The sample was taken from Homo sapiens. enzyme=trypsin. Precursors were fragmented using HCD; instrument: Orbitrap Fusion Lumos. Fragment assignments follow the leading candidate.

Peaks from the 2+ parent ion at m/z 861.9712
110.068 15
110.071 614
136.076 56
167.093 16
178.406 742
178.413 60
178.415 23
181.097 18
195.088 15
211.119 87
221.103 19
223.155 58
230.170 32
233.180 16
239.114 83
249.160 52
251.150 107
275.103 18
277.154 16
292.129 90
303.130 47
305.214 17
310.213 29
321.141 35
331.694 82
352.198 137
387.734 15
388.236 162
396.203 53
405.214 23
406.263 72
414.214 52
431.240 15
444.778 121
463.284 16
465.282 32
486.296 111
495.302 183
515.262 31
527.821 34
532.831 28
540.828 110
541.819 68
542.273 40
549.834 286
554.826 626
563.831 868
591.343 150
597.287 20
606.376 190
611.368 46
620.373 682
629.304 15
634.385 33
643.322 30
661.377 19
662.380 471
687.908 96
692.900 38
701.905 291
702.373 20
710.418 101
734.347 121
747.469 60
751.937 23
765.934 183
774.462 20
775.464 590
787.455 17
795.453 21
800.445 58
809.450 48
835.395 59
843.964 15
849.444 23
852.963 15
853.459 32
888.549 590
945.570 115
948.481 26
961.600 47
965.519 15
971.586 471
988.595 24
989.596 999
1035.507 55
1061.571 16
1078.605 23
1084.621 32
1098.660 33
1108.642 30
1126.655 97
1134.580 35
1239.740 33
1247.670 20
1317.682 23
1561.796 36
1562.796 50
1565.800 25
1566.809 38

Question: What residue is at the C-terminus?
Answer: Residue: serine (S).

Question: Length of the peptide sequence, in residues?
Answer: 13 residues.

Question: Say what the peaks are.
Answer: 989.596 is b7, 563.831 is b8++, 620.373 is b9++, 554.826 is b8-H2O++, 110.071 is imm. H, 775.464 is b5, 888.549 is b6, 662.380 is b4, 971.586 is b7-H2O, 701.905 is b10++, 765.934 is b11++, 591.343 is b3, 352.198 is internal LTH, 734.347 is y6, 251.150 is internal HL, 1126.655 is b8, 292.129 is internal YQ, 211.119 is internal TH-CO, 239.114 is internal TH, 406.263 is b1, 747.469 is a5, 835.395 is y7, 800.445 is b12-H2O++, 223.155 is internal HL-CO, 136.076 is imm. Y, 249.160 is internal LY-CO, 414.214 is internal HLY, 809.450 is b12++, 303.130 is y3-H2O, 961.600 is a7, 611.368 is b9-H2O++, 542.273 is internal HLYQ, 692.900 is b10-H2O++, 321.141 is y3, 634.385 is a4, 1098.660 is a8, 1239.740 is b9, 465.282 is internal LLTH, 853.459 is precursor-NH3++, 515.262 is internal THLY, 1108.642 is b8-H2O, 948.481 is y8, 1317.682 is y12, 405.214 is internal LYQ, 597.287 is y5, 221.103 is internal TH-H2O, 305.214 is intact tag, 1061.571 is y9, 463.284 is b2, 277.154 is internal LY, 852.963 is precursor-H2O++

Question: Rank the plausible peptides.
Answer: [+304.2071]-TGQALLTHLYQSS (99%)

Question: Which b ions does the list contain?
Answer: b1, b2, b3, b4, b5, b6, b7, b8, b9, b10, b11 and b12.